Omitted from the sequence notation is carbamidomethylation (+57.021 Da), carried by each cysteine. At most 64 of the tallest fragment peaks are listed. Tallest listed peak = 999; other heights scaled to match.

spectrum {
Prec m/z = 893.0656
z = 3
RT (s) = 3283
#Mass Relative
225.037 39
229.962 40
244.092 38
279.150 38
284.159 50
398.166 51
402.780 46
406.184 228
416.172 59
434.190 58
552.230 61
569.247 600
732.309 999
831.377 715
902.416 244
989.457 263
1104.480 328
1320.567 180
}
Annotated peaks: 244.09 (b3-H2O); 406.18 (y3); 416.17 (b5-H2O); 434.19 (b5); 552.23 (y4-NH3); 569.25 (y4); 732.31 (y5); 831.38 (y6); 902.42 (y7); 989.46 (y8); 1104.48 (y9); 1320.57 (y11)
Proposed sequence: SSSTAYMQLSSLTSEDSAVYYCAR
Conf.: 90%
Mods: only the fixed ones; Molecular formula: C112H173N29O43S2; Calculated mass: 2676.1683 Da; Share of listed intensity explained: 93%; Bond coverage: 9 of 23; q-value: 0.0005; Stretches of unproven order: S1-A5, Y6-T13, S14-E15, C22-R24

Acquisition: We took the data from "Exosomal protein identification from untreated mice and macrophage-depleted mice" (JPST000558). Organism: Mus musculus. Exosomes isolated from mouse plasma; proteomic LC-MS/MS on a Q Exactive. Recorded for this sample: material: plasma-derived exosomes; treatment: untreated. For digestion, trypsin was used. MS/MS acquired on Q Exactive.